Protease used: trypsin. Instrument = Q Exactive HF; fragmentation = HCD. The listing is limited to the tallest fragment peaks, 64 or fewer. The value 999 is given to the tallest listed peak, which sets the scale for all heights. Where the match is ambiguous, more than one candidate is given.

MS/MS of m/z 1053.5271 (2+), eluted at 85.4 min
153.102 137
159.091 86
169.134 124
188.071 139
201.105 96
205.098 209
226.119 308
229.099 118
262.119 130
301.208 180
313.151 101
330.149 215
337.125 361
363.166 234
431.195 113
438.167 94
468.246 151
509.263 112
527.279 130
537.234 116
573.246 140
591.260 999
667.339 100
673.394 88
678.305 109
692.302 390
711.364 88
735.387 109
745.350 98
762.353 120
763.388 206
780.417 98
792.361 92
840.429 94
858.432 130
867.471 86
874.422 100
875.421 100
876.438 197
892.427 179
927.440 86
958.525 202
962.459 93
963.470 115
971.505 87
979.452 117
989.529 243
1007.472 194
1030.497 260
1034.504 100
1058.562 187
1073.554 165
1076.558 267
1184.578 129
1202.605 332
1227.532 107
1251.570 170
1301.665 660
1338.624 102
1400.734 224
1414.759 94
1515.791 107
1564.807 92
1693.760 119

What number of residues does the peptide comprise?
A total of 19 residues.

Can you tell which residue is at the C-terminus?
Tryptophan, symbol W.

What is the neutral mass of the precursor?
It comes to 2105.040 Da, via (m/z − 1.00728) × 2.

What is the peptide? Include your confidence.
1. LPQSTTTFLSPQITPMTGW - 99%

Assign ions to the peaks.
Imm-W = 159.091, internal PM-CO = 201.105, y1 = 205.098, internal PQ = 226.119, internal PM = 229.099, y2 = 262.119, internal PQS = 313.151, internal TPM = 330.149, y3 = 363.166, internal TPMT = 431.195, b5-H2O = 509.263, b5 = 527.279, y5-H2O = 573.246, y5 = 591.260, y6 = 692.302, b7-H2O = 711.364, b8-H2O = 858.432, b8 = 876.438, b9-H2O = 971.505, b9 = 989.529, y9 = 1030.497, b10-H2O = 1058.562, b10 = 1076.558, b12 = 1301.665, b13 = 1414.759, b14 = 1515.791

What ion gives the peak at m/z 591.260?
Ion: y5. m/z: 591.260. Corresponds to the last 5 residues (PMTGW), charge 1+.

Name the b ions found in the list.
b5, b8, b9, b10, b12, b13 and b14.

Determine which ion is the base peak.
m/z 591.260 is identified as y5, representing the last 5 residues (PMTGW), charge 1+.